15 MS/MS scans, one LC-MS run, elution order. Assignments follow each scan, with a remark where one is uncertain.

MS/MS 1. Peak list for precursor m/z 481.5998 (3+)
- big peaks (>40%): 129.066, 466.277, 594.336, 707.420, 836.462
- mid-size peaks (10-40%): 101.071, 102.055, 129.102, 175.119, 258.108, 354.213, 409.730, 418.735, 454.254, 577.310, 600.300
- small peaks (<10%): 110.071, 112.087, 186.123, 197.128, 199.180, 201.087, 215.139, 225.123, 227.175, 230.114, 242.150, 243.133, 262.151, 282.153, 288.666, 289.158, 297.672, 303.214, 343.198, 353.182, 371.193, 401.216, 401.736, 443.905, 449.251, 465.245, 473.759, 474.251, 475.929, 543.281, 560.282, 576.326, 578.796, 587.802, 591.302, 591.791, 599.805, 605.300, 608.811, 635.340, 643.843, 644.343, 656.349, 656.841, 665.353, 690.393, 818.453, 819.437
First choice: ILNANDRVRESR - highly likely, 90%
Bond coverage: 5 of 11
From protein: Large ribosomal subunit assembly factor BipA (bipA, B2UQ24)
Position in protein: 596-607
Ion assignments: [(102.055, "E immonium"), (112.087, "R-17 immonium"), (175.119, "y1"), (199.180, "a2"), (227.175, "b2"), (262.151, "y2"), (401.736, "y6^2+"), (443.905, "y11^3+"), (543.281, "y9-17^2+"), (599.805, "y10-18^2+"), (600.300, "y10-17^2+"), (608.811, "y10^2+"), (656.349, "y11-18^2+"), (656.841, "y11-17^2+"), (665.353, "y11^2+")]

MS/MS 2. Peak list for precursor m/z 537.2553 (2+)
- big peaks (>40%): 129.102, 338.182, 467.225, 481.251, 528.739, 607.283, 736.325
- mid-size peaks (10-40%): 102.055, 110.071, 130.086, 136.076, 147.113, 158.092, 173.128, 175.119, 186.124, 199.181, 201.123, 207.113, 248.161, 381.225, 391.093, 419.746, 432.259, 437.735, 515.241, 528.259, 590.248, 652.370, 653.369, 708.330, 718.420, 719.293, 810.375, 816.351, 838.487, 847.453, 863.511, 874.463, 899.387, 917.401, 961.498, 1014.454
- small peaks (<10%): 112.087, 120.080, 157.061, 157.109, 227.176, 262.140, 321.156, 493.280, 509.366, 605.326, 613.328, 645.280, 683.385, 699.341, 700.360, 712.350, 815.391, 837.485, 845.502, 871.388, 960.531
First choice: RTSFDEYR - almost certain, 99%
Bond coverage: 5 of 7
From protein: DNA topoisomerase (ATP-hydrolyzing) (Amuc_1286, B2URM6)
Position in protein: 758-765
Ion assignments: [(102.055, "E immonium"), (112.087, "R-17 immonium"), (120.080, "F immonium"), (136.076, "Y immonium"), (157.109, "y1-18"), (158.092, "y1-17"), (175.119, "y1"), (321.156, "y2-17"), (338.182, "y2"), (467.225, "y3"), (528.739, "precursor-17^2+"), (607.283, "b5"), (708.330, "a6"), (719.293, "b6-17"), (736.325, "b6"), (816.351, "y6"), (899.387, "b7"), (917.401, "y7")]

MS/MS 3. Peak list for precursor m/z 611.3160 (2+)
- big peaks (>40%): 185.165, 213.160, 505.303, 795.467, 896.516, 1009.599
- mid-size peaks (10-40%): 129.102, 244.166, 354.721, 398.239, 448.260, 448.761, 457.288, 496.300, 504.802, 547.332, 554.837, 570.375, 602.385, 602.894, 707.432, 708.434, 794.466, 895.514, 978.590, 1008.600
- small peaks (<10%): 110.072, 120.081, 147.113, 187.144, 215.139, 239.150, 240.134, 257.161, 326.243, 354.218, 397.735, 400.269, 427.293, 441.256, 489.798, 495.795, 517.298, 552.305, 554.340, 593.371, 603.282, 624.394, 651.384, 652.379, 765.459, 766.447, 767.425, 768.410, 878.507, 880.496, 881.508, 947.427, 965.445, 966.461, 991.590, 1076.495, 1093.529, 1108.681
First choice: KQADFDLEQK - highly likely, 90%
Bond coverage: 4 of 9
From protein: HlyD family efflux transporter periplasmic adaptor subunit (Amuc_0694, B2UPZ6)
Position in protein: 232-241
Ion assignments: [(120.081, "F immonium"), (129.102, "y1-18"), (147.113, "y1"), (239.150, "b2-18"), (240.134, "b2-17"), (257.161, "b2"), (517.298, "y4"), (965.445, "y8"), (1076.495, "y9-17"), (1093.529, "y9")]
Likely interfering peptide: LVLTSHLGRPK, charge 2, m/z 610.88; its peaks: b2 213.160, y2 244.166, b3 326.243, y3 400.269, b4 427.293, y4 457.288, y5 570.375, b6 651.384, y6 707.432, y7 794.466, y8 895.514, y9 1008.600

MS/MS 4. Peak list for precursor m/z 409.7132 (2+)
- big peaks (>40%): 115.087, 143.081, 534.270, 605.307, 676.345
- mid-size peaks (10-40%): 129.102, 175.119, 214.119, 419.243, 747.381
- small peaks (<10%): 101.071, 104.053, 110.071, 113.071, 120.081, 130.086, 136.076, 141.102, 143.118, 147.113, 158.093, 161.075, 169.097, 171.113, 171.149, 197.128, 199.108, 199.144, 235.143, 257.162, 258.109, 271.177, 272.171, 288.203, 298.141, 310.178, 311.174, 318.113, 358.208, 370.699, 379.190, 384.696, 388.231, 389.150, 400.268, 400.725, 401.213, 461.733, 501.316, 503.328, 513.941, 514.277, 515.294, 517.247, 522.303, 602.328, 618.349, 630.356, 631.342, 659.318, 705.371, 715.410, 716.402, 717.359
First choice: AAAADMLR - almost certain, 99%
Bond coverage: 7 of 7
From protein: ATP-dependent Clp protease ATP-binding subunit ClpX (clpX, B2UQZ1)
Position in protein: 79-86
Ion assignments: [(104.053, "M immonium"), (115.087, "a2"), (143.081, "b2"), (158.093, "y1-17"), (175.119, "y1"), (214.119, "b3"), (258.109, "int. AAD"), (271.177, "y2-17"), (288.203, "y2"), (318.113, "int. ADM"), (389.150, "int. AADM"), (419.243, "y3"), (517.247, "y4-17"), (534.270, "y4"), (605.307, "y5"), (659.318, "y6-17"), (676.345, "y6"), (747.381, "y7")]

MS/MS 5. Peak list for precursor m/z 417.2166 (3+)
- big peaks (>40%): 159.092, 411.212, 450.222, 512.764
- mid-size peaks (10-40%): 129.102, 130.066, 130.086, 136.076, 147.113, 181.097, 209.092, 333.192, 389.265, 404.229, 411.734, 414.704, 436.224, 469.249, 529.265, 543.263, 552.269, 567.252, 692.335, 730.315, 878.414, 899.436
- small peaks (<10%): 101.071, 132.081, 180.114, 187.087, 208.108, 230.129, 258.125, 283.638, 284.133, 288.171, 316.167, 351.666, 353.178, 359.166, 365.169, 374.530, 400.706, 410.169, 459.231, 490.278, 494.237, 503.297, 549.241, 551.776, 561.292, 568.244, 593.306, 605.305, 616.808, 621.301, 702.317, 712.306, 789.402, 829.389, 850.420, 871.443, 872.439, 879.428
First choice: QPSDRYVAWK - almost certain, 99%
Bond coverage: 8 of 9
From protein: Tetratricopeptide TPR_2 repeat protein (Amuc_0544, B2UP12)
Position in protein: 1005-1014
Ion assignments: [(101.071, "a1"), (129.102, "y1-18"), (130.086, "y1-17"), (136.076, "Y immonium"), (147.113, "y1"), (159.092, "W immonium"), (208.108, "b2-18"), (209.092, "b2-17"), (230.129, "int. AW-28"), (258.125, "int. AW"), (283.638, "b5-18^2+"), (284.133, "b5-17^2+"), (316.167, "y2-17"), (333.192, "y2"), (359.166, "int. SDR"), (365.169, "b6-18^2+"), (374.530, "y9^3+"), (404.229, "y3"), (410.169, "b4-18"), (411.212, "precursor-18^3+"), (411.734, "y6^2+"), (414.704, "b7-18^2+"), (450.222, "b8-18^2+"), (459.231, "b8^2+"), (469.249, "y7^2+"), (490.278, "int. RYVA"), (503.297, "y4"), (512.764, "y8^2+"), (543.263, "b9-18^2+"), (552.269, "b9^2+"), (561.292, "y9^2+"), (567.252, "b5-17"), (730.315, "b6-17"), (829.389, "b7-17"), (899.436, "b8-18")]

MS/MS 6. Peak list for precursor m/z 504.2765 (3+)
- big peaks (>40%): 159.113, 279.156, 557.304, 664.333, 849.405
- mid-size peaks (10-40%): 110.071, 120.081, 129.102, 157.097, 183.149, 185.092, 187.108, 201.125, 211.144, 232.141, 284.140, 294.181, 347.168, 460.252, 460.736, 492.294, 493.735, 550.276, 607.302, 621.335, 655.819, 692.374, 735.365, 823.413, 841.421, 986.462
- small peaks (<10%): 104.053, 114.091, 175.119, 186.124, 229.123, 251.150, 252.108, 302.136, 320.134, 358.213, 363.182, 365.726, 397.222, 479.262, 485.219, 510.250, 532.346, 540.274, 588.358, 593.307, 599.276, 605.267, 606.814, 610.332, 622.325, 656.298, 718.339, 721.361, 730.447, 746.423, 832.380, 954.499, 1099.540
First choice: GKPWISDGIPIDGR - highly likely, 90%
Bond coverage: 7 of 13
From protein: Prepilin-type N-terminal cleavage/methylation domain-containing protein (Amuc_0563, B2UPC3)
Position in protein: 167-180
Ion assignments: [(175.119, "y1"), (186.124, "b2"), (232.141, "y2"), (279.156, "y5^2+"), (347.168, "y3"), (397.222, "int. PWI"), (460.252, "y4"), (540.274, "y5-17"), (557.304, "y5"), (823.413, "b8-18"), (841.421, "b8"), (954.499, "b9")]
Likely interfering peptide: SVDILHNQPFMGR, charge 3, m/z 505.26; its peaks: b2 187.108, b3 302.136, y3 363.182, y4 510.250, y5 607.302, y6 735.365, y7 849.405, y8 986.462, y9 1099.540

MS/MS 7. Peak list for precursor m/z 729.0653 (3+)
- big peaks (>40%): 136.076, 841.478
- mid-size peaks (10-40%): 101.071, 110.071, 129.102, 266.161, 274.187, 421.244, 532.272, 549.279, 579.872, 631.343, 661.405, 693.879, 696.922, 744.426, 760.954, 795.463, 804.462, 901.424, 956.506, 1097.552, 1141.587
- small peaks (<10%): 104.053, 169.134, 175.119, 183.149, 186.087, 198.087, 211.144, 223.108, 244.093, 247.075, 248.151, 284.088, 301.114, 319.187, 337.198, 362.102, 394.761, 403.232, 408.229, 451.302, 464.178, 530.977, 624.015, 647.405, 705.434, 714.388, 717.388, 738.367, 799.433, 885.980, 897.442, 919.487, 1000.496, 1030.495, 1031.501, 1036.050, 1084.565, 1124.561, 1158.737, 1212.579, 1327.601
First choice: TVDRVLDVFPVEQRDQIR - about even, 60%
Ion assignments: [(101.071, "Q immonium"), (175.119, "y1"), (408.229, "y6^2+"), (624.015, "y15^3+"), (693.879, "y11^2+"), (799.433, "b7")]
Likely interfering peptide: HKAPIKLITGVYAQSYGQDPLVEEVR, charge 4, m/z 728.65; its peaks: b2 266.161, y2 274.187, b3 337.198, y3 403.232, y4 532.272, y5 631.343, y6 744.426, y7 841.478, y8 956.506, y9 1084.565, y10 1141.587, b11 1158.737

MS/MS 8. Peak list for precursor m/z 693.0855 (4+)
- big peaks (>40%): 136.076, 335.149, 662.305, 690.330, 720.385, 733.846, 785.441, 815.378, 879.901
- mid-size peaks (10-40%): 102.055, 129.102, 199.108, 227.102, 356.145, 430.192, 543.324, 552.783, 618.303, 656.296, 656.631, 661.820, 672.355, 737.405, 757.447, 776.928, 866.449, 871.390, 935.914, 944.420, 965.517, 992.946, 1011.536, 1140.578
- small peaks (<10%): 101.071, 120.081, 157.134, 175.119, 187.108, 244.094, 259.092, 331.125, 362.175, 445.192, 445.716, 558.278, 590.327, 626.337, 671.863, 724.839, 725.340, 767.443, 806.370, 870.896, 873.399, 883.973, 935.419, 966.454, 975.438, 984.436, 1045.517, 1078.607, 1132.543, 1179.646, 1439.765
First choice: KVSVEELPEEYSGSMTLGRNLDGCR - almost certain, 99%
Bond coverage: 13 of 24
From protein: ROK family protein (Amuc_0590, B2UPF0)
Position in protein: 129-153
Ion assignments: [(102.055, "E immonium"), (136.076, "Y immonium"), (175.119, "y1"), (187.108, "int. VS"), (199.108, "int. PE-28"), (227.102, "int. PE"), (259.092, "int. EE"), (335.149, "y3"), (356.145, "int. PEE"), (445.192, "int. SVEE"), (445.716, "y8^2+"), (552.783, "y10^2+"), (618.303, "y11^2+"), (661.820, "y12^2+"), (662.305, "y18^3+"), (672.355, "b6"), (690.330, "y13^2+"), (724.839, "y14-18^2+"), (725.340, "y14-18^2+ isotope"), (733.846, "y14^2+"), (757.447, "a7"), (785.441, "b7"), (806.370, "y15-18^2+"), (815.378, "y15^2+"), (870.896, "y16-18^2+"), (871.390, "y16-17^2+"), (873.399, "y8-17"), (879.901, "y16^2+"), (935.419, "y17-18^2+"), (935.914, "y17-17^2+"), (944.420, "y17^2+"), (984.436, "y18-17^2+"), (992.946, "y18^2+"), (1011.536, "b9"), (1140.578, "b10")]

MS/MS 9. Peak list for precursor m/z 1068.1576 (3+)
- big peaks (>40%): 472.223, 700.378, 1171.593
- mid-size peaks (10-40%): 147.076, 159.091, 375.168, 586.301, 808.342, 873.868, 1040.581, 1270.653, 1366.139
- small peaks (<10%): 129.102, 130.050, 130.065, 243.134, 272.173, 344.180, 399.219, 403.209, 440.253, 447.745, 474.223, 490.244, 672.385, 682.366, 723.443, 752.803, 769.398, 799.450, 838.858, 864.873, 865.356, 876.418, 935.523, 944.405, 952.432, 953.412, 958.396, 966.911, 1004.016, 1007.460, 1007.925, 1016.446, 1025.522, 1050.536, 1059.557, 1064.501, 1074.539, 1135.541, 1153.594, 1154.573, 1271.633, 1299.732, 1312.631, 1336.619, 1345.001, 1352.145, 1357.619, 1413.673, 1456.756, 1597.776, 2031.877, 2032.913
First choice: IETPTHTGDSGSSSSGNMWVPPAHSPLPPMQ - highly likely, 90%
Bond coverage: 13 of 30
From protein: Uncharacterized protein (Amuc_1485, B2UL34)
Position in protein: 304-334
Ion assignments: [(130.050, "y1-17"), (147.076, "y1"), (159.091, "W immonium"), (243.134, "b2"), (344.180, "b3"), (375.168, "y3"), (403.209, "int. PPAH"), (472.223, "y4"), (490.244, "int. PPAHS"), (586.301, "y11^2+"), (682.366, "y6"), (769.398, "y7"), (808.342, "b17^2+"), (864.873, "b18-18^2+"), (865.356, "b18-17^2+"), (873.868, "b18^2+"), (952.432, "b9"), (958.396, "b19-17^2+"), (966.911, "b19^2+"), (1007.925, "b20-17^2+"), (1016.446, "b20^2+"), (1074.539, "y10"), (1153.594, "y11-18"), (1154.573, "y11-17"), (1171.593, "y11"), (1270.653, "y12"), (1357.619, "b27-17^2+"), (1366.139, "b27^2+"), (1456.756, "y13"), (2031.877, "b20")]

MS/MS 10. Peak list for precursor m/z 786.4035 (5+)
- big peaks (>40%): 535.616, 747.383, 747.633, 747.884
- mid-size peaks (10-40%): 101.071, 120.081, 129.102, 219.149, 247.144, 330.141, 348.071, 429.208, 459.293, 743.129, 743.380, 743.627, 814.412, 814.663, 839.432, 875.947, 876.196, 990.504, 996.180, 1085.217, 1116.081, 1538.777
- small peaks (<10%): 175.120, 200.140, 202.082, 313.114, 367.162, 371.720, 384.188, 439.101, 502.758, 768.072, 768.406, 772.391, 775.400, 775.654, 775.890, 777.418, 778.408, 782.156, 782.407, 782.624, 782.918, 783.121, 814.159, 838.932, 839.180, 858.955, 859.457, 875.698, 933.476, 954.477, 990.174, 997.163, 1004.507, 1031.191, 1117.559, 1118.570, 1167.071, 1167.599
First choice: SNQVFVYTKPGM(ox)DITPTVMKELNKDAPEGFDPSKK - highly likely, 85%
Bond coverage: 10 of 34
From protein: Outer membrane chaperone Skp (OmpH) (Amuc_0405, B2UND1)
Position in protein: 163-197
Ion assignments: [(101.071, "Q immonium"), (120.081, "F immonium"), (129.102, "y1-18"), (202.082, "b2"), (313.114, "b3-17"), (330.141, "b3"), (429.208, "b4"), (459.293, "y4"), (502.758, "y9^2+"), (778.408, "y7"), (954.477, "y26^3+"), (997.163, "y27^3+"), (1004.507, "y9"), (1085.217, "y29^3+"), (1116.081, "y20^2+"), (1118.570, "b20-18^2+")]

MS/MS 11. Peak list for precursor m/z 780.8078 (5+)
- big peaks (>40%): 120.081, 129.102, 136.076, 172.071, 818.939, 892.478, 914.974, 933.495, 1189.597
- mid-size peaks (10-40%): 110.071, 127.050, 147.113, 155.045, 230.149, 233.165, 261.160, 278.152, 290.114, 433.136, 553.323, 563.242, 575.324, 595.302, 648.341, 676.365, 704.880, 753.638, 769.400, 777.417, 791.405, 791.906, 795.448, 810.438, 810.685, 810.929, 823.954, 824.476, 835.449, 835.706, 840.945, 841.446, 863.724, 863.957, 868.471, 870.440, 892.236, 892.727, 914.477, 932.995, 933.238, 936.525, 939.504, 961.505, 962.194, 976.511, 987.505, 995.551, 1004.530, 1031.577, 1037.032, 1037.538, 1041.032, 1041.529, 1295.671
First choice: GNYDLVLDKSAQALRSNQVFVYTKPGMDITPTVMK - highly likely, 90%
Bond coverage: 13 of 34
From protein: Outer membrane chaperone Skp (OmpH) (Amuc_0405, B2UND1)
Position in protein: 148-182
Ion assignments: [(120.081, "F immonium"), (129.102, "y1-18"), (136.076, "Y immonium"), (147.113, "y1"), (155.045, "b2-17"), (172.071, "b2"), (278.152, "y2"), (433.136, "b4-17"), (563.242, "b5"), (575.324, "y5"), (595.302, "y11^2+"), (676.365, "y6"), (769.400, "y34^5+"), (791.405, "y14^2+"), (791.906, "y14^2+ isotope"), (840.945, "y15^2+"), (841.446, "y15^2+ isotope"), (914.477, "y16^2+"), (914.974, "b17-17^2+"), (961.505, "y26^3+"), (987.505, "b18^2+"), (1037.032, "b19^2+"), (1037.538, "b19^2+ isotope"), (1189.597, "y11")]

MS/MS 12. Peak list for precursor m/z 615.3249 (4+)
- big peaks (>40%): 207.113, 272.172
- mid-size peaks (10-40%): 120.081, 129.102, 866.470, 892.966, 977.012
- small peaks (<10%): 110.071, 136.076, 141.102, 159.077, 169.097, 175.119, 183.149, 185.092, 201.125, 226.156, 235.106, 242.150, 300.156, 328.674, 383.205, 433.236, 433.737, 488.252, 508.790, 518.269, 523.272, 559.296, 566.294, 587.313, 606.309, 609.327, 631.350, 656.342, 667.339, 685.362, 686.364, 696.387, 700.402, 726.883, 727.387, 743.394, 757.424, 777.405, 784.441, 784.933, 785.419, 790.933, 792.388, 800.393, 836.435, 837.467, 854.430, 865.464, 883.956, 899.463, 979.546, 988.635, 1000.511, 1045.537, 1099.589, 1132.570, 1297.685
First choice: SFPAPKFDPTVTVSFHLTVDPR - highly likely, 90%
Bond coverage: 7 of 21
From protein: Large ribosomal subunit protein uL1 (rplA, B2UQY5)
Position in protein: 33-54
Ion assignments: [(110.071, "H immonium"), (120.081, "F immonium"), (141.102, "int. PA-28"), (169.097, "int. PA"), (175.119, "y1"), (201.125, "int. TV"), (207.113, "a2"), (226.156, "int. PK"), (235.106, "b2"), (272.172, "y2"), (488.252, "int. PKFD"), (587.313, "y5"), (656.342, "int. PAPKFD"), (685.362, "b13-18^2+"), (700.402, "y6"), (727.387, "y13-18^2+"), (784.933, "y14^2+"), (837.467, "y7")]

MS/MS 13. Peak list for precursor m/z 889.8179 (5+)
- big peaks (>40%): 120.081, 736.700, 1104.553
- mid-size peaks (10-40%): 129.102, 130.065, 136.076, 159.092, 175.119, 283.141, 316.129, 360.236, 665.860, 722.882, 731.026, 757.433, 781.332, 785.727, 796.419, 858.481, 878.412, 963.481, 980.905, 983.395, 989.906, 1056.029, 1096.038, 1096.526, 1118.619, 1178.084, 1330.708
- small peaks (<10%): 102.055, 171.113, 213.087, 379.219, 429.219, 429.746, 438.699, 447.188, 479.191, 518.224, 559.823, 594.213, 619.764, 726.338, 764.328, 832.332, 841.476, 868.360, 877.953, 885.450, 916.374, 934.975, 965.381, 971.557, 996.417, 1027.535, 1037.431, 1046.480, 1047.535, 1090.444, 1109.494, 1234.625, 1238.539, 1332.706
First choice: GDTSKYESNPTGFDYWEIFPGQGNYFNPDFITPGKDGKR - almost certain, 99%
Bond coverage: 20 of 38
From protein: Sulfatase (CXU22_10205, A0A2N8HC49)
Position in protein: 143-181
Ion assignments: [(102.055, "E immonium"), (120.081, "F immonium"), (136.076, "Y immonium"), (159.092, "y4^3+"), (175.119, "y1"), (213.087, "int. PD"), (283.141, "int. PGQ"), (316.129, "int. WE"), (360.236, "y3"), (379.219, "y7^2+"), (429.746, "y8^2+"), (479.191, "int. YWE"), (518.224, "int. PTGFD"), (559.823, "y10^2+"), (665.860, "y12^2+"), (722.882, "y13^2+"), (736.700, "y20^3+"), (757.433, "y7"), (781.332, "b7"), (785.727, "y21^3+"), (796.419, "y14^2+"), (858.481, "y8"), (868.360, "b8"), (877.953, "y15^2+"), (878.412, "y38^5+"), (916.374, "b16-17^2+"), (934.975, "y16^2+"), (963.481, "y17^2+"), (965.381, "b9-17"), (971.557, "y9"), (980.905, "b17-17^2+"), (1037.431, "b18-17^2+"), (1056.029, "y19^2+"), (1096.038, "y20-17^2+"), (1104.553, "y20^2+"), (1118.619, "y10"), (1178.084, "y21^2+"), (1234.625, "y22^2+"), (1330.708, "y12")]

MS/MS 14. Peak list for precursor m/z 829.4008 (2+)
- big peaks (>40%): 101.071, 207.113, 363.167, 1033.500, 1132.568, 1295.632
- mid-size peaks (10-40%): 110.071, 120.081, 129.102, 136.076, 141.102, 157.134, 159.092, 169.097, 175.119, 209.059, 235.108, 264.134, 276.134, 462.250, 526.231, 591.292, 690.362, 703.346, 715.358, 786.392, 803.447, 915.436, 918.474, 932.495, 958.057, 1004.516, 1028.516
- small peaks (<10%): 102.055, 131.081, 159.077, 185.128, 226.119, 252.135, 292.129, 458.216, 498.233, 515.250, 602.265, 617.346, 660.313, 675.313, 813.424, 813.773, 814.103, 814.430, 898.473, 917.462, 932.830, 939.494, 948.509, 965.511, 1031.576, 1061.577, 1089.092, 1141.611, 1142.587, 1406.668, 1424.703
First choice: SFQYVDDLVEGMVR - almost certain, 99%
Bond coverage: 10 of 13
From protein: UDP-glucuronate decarboxylase (Amuc_1726, B2UMI8)
Position in protein: 212-225
Ion assignments: [(101.071, "Q immonium"), (102.055, "E immonium"), (120.081, "F immonium"), (136.076, "Y immonium"), (175.119, "y1"), (207.113, "a2"), (235.108, "b2"), (264.134, "int. QY-28"), (276.134, "int. FQ"), (292.129, "int. QY"), (363.167, "b3"), (462.250, "y4"), (498.233, "a4"), (526.231, "b4"), (591.292, "y5"), (690.362, "y6"), (703.346, "y12-18^2+"), (803.447, "y7"), (918.474, "y8"), (1033.500, "y9"), (1132.568, "y10"), (1295.632, "y11"), (1406.668, "y12-17")]

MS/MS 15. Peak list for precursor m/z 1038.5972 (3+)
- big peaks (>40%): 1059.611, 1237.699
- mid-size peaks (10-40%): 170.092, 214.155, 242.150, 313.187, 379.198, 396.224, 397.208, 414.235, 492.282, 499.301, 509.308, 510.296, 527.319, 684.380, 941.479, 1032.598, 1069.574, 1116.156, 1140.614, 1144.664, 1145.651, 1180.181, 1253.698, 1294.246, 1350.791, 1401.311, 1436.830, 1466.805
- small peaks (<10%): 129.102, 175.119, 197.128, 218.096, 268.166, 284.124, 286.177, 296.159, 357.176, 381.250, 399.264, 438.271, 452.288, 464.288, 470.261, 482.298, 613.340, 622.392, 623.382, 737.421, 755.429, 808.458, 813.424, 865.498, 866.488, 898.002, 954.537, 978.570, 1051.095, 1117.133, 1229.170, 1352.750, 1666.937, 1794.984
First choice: QLATLIDAGLPLLQSLNVLAKQEANPNLR - almost certain, 99%
Bond coverage: 23 of 28
From protein: Type II secretion system protein (Amuc_1584, B2ULL7)
Position in protein: 85-113
Ion assignments: [(175.119, "y1"), (214.155, "a2"), (242.150, "b2"), (268.166, "int. GLP"), (286.177, "int. LAT"), (296.159, "b3-17"), (313.187, "b3"), (357.176, "int. IDAG"), (381.250, "int. GLPL"), (396.224, "b4-18"), (397.208, "b4-17"), (414.235, "b4"), (452.288, "int. PLLQ"), (499.301, "y4"), (509.308, "b5-18"), (510.296, "b5-17"), (527.319, "b5"), (613.340, "y5"), (622.392, "b6-18"), (623.382, "b6-17"), (684.380, "y6"), (737.421, "b7-18"), (755.429, "b7"), (808.458, "b8-18"), (813.424, "y7"), (898.002, "y16^2+"), (941.479, "y8"), (954.537, "y17^2+"), (978.570, "b10-18"), (1032.598, "precursor-18^3+"), (1051.095, "y19-17^2+"), (1059.611, "y19^2+"), (1069.574, "y9"), (1116.156, "y20^2+"), (1140.614, "y10"), (1144.664, "y21^2+"), (1180.181, "y22^2+"), (1229.170, "y23-17^2+"), (1237.699, "y23^2+"), (1253.698, "y11"), (1294.246, "y24^2+"), (1350.791, "y25^2+"), (1352.750, "y12"), (1401.311, "y26^2+"), (1436.830, "y27^2+"), (1466.805, "y13"), (1666.937, "y15"), (1794.984, "y16")]

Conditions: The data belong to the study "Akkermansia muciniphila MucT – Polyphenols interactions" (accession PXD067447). Biological source: Akkermansia muciniphila ATCC BAA-835. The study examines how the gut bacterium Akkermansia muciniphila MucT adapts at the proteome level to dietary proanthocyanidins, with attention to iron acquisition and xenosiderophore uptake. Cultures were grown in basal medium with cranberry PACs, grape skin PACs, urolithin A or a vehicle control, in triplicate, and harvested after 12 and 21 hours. Sample conditions: strain: MucT (ATCC BAA-835); material: cells; medium: basal medium; treatment: vehicle control; time: 21 h. The enzyme used for digestion was trypsin. The mass spectrometer used was Orbitrap Exploris 480, with HCD as the fragmentation method.